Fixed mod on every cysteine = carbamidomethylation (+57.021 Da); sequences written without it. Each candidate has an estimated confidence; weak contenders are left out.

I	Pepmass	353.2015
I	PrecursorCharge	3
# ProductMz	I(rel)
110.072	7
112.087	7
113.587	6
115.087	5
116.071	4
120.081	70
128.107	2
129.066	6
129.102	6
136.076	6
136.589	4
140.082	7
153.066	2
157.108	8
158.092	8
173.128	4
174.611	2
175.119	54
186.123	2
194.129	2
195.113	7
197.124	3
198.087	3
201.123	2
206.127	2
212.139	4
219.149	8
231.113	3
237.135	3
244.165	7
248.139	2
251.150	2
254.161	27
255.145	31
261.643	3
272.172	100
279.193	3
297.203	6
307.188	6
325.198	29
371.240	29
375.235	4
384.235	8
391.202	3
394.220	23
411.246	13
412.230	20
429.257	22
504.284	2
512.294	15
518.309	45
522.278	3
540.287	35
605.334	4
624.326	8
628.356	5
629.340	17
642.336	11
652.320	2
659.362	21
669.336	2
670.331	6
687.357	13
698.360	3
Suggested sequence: RPASQFVPR
Conf.: 0.99
Modifications: none
Molecular formula: C47H76N16O12
Calculated mass: 1056.5829 Da
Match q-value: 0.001
Precursor neutral mass: 1056.583 Da
Stretches of unproven order: R1-P2
Matched peaks: [(112.09, "immonium R-NH3"), (120.08, "immonium F"), (136.59, "y2^2"), (157.11, "y1-H2O"), (158.09, "y1-NH3"), (175.12, "y1"), (186.12, "y3^2"), (237.14, "b2-NH3"), (254.16, "b2"), (255.15, "y2-NH3"), (261.64, "b5-H2O^2"), (272.17, "y2"), (297.20, "a3"), (307.19, "b3-H2O"), (325.20, "b3"), (371.24, "y3"), (384.24, "a4"), (394.22, "b4-H2O"), (412.23, "b4"), (512.29, "a5"), (518.31, "y4"), (522.28, "b5-H2O"), (540.29, "b5"), (629.34, "y5-NH3"), (659.36, "a6"), (670.33, "b6-NH3"), (687.36, "b6")]

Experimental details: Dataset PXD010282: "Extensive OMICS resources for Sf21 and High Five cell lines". Species in the dataset: Spodoptera frugiperda and Trichoplusia ni. Conditions of this sample: strain: Sf21; material: cells; extract: tryptic peptides, high pH reversed-phase prefractionated; method: MaxQuant Andromeda peak list, HCD FTMS. Proteolysis: trypsin. Multiply charged fragments may be listed at their singly charged m/z, since the data were charge-deconvoluted.